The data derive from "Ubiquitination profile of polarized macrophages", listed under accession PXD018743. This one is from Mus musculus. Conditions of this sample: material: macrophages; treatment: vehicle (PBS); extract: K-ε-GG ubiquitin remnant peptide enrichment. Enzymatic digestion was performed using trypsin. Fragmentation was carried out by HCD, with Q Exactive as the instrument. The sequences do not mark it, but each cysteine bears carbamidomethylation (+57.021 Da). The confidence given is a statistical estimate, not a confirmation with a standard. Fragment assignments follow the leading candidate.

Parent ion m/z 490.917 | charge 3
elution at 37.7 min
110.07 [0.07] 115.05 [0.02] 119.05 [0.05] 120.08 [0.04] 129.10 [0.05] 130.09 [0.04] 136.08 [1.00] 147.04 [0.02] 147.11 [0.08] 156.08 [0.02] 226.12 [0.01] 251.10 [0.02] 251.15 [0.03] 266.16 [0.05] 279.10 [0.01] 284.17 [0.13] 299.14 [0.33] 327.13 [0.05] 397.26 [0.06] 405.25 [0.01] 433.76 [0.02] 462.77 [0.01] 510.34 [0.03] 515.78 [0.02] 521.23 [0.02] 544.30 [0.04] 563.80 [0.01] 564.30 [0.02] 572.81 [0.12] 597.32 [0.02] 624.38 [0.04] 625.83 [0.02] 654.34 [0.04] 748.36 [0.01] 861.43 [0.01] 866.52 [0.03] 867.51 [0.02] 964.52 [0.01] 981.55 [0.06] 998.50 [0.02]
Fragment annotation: 147.11 [y1+ +K]; 284.17 [y2+ +H]; 397.26 [y3+ +I]; 510.34 [y4+ +I]; 624.38 [y5+ +N]; 866.52 [y6+ +K[+114.0429]]; 433.76 [y6++]; 981.55 [y7+ +D]; 572.81 [y8++ +Y]; 654.34 [y9++ +Y]; 327.13 [b2+ +YY]; 129.10 [y1-H2O+]; 130.09 [y1-NH3+]; 266.16 [y2-H2O+]; 964.52 [y7-NH3+]; 563.80 [y8-H2O++]; 564.30 [y8-NH3++]; 299.14 [a2+]; 251.10 [YD-CO internal]; 251.15 [IH internal]; 279.10 [YD internal]; 110.07 [imm. H]; 136.08 [imm. Y]
Putative peptide: YYYDK[+114.0429]NIIHK - high
PTMs: a diglycine remnant of ubiquitin on K5 | Elemental formula: C69H99N17O19 | Explained intensity: 87% | Bonds covered: 9 of 9